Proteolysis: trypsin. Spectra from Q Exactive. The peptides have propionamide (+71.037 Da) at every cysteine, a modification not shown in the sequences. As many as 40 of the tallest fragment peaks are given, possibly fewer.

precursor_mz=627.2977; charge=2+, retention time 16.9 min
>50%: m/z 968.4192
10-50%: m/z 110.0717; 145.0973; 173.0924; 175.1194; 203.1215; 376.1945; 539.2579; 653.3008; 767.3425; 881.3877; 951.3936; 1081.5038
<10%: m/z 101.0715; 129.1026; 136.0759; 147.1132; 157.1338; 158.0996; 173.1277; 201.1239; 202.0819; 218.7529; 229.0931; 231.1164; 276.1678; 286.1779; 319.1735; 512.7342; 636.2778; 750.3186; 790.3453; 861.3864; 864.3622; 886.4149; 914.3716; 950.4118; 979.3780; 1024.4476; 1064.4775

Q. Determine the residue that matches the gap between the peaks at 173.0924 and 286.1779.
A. Delta = 113.0855; match: leucine or isoleucine (L/I) (residue mass 113.0841).

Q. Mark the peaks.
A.
- y1, 175.1194
- y3, 319.1735
- y4, 376.1945
- y5, 539.2579
- y6, 653.3008
- y7, 767.3425
- y8, 881.3877
- y9, 968.4192
- y10, 1081.5038
- b2, 173.0924
- b3, 286.1779
- y6-NH3, 636.2778
- y7-NH3, 750.3186
- y8-NH3, 864.3622
- y9-H2O, 950.4118
- y9-NH3, 951.3936
- y10-NH3, 1064.4775
- a2, 145.0973
- internal IS-CO, 173.1277
- internal IS, 201.1239
- internal SN, 202.0819
- internal NN, 229.0931
- immonium Y, 136.0759

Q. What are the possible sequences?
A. TAISNNNYGGSR
Certainty: almost certain

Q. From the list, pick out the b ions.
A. b2 and b3.

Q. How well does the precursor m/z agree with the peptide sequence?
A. Theoretical m/z 627.2971; mass error +1.0 ppm.

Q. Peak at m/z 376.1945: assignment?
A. The ion y4 gives the peak at m/z 376.1945; it corresponds to the last 4 residues (GGSR), charge 1+.